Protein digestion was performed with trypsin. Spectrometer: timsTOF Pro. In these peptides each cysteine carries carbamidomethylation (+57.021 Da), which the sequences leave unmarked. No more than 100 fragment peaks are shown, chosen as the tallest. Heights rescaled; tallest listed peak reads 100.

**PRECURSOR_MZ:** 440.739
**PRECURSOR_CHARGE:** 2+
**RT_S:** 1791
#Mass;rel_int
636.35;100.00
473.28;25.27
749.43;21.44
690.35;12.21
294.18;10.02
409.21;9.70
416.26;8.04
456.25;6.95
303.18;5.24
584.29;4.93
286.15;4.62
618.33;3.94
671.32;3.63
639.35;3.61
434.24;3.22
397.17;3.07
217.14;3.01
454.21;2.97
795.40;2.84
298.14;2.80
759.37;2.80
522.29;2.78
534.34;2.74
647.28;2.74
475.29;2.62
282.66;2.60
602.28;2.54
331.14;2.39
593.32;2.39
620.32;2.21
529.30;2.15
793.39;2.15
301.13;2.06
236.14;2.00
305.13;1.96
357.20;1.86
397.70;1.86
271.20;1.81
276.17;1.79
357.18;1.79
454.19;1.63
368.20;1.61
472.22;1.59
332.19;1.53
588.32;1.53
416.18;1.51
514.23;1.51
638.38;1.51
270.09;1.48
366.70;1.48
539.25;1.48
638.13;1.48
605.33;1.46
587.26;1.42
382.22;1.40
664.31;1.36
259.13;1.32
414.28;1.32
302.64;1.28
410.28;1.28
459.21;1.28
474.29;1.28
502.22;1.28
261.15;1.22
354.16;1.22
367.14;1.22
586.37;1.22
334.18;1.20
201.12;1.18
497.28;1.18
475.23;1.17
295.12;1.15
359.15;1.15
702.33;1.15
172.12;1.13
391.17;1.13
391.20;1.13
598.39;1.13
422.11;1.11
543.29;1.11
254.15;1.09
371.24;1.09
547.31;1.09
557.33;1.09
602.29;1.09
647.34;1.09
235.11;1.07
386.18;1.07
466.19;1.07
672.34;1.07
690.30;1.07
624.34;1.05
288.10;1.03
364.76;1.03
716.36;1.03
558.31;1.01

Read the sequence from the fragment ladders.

The precursor, m/z 440.739 with charge state 2+, has neutral mass 879.463 Da.

y ladder, starting at 19.018 for water plus a proton, read from the C-terminus:
y 303.18: +284.16 = tentatively Q + R, order unknown
y 416.26: +113.08 = L/I
y 473.28: +57.02 = G
y 636.35: +163.07 = Y
y 749.43: +113.08 = L/I
Remaining mass between the last y ion and MH+: 131.04 = M

That gives MLYGL[284.16]; these steps do not settle the rest. Any L could be I.

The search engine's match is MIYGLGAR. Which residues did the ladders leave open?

- GAR: calculated 284.160, observed 284.16
Its calculated mass is 879.464 Da, and the precursor gives 879.463.

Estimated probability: 99%
Fragment assignments:
ion	m/z
y3	303.18
y4	416.26
y5	473.28
y6	636.35
y7	749.43
y3-NH3	286.15
y5-NH3	456.25
y7-NH3²⁺	366.70
a2	217.14
int IYG	334.18
int YGLG	391.20